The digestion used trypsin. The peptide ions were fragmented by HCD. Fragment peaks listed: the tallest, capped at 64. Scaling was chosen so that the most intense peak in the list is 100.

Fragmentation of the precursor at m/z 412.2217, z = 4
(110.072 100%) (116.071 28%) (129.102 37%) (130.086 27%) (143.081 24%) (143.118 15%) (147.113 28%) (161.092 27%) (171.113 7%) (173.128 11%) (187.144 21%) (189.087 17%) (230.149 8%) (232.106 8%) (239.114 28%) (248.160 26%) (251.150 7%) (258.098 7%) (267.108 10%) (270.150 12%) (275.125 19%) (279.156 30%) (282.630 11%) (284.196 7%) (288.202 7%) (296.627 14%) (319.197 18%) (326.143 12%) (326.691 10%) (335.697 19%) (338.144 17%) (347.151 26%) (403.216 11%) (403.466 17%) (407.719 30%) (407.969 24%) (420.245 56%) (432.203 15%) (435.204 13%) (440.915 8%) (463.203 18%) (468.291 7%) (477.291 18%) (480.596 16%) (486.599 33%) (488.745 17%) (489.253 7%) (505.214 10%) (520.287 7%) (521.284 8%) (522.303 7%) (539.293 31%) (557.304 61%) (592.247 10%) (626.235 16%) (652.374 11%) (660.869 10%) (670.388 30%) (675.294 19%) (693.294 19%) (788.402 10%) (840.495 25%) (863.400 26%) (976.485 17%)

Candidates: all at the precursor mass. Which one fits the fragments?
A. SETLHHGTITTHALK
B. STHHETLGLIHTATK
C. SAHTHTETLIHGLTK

B. b and y ion matches: 9 for A, 26 for B and 3 for C.

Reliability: 99%
Annotated peaks: immonium H 110.072, y2-NH3^2 116.071, y1-H2O 129.102, y1-NH3 130.086, int LG-CO 143.118, y1 147.113, a2 161.092, int LG 171.113, b2 189.087, y2-H2O 230.149, b4^2 232.106, int TH 239.114, y2 248.160, int IH 251.150, int HE 267.108, y5-H2O^2 270.150, int HH 275.125, y5^2 279.156, int LGL 284.196, b5^2 296.627, y3 319.197, b3 326.143, y6-H2O^2 326.691, y6^2 335.697, b6-H2O^2 338.144, b6^2 347.151, y4-NH3 403.216, prec-H2O^4 407.719, prec-NH3^4 407.969, y4 420.245, b8^2 432.203, y12^3 440.915, b4 463.203, y9-H2O^2 468.291, y9^2 477.291, y13^3 486.599, b9^2 488.745, int THHE 505.214, y14^3 520.287, y5-H2O 539.293, y5 557.304, b5 592.247, y6-H2O 652.374, y12^2 660.869, y6 670.388, b6 693.294, y8 840.495, b8 863.400, b9 976.485